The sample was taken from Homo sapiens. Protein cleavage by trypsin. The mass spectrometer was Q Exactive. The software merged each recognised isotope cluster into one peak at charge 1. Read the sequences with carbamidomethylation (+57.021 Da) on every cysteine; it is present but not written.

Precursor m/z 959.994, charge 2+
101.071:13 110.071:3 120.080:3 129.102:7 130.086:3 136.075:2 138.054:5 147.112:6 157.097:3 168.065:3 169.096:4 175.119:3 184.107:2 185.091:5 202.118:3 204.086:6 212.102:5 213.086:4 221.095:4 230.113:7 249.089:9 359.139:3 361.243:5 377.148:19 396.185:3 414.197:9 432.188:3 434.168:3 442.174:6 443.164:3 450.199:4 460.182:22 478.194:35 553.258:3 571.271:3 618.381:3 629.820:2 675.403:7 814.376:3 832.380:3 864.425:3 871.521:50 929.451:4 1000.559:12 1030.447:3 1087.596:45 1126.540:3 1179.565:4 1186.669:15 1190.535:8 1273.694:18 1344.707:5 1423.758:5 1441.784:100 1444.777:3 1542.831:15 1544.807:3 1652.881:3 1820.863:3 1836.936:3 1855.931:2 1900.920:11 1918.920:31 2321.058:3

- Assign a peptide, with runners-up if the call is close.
  1. M(+15.99)TQTPASVSEPVGGTVTIK (confidence 99%)

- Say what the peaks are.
  y(1) 147.112; y(3) 361.243; y(6) 618.381; y(7) 675.403; y(9) 871.521; y(10) 1000.559; y(11) 1087.596; y(12) 1186.669; y(13) 1273.694; y(15) 1441.784; y(16) 1542.831; b(2) 249.089; b(3) 377.148; b(4) 478.194; b(8) 832.380; y(1)-H2O 129.102; y(1)-NH3 130.086; y(17)-H2O 1652.881; b(2)-CH4SO 185.091; b(3)-H2O 359.139; b(4)-CH4SO 414.197; b(4)-H2O 460.182; b(8)-H2O 814.376; b(10)-H2O 1030.447; a(2) 221.095; a(4) 450.199; internal VG 157.097; internal PA 169.096; internal TQ-CO 202.118; internal TQ-H2O 212.102; internal TQ 230.113; internal PASVSE 571.271; immonium Q 101.071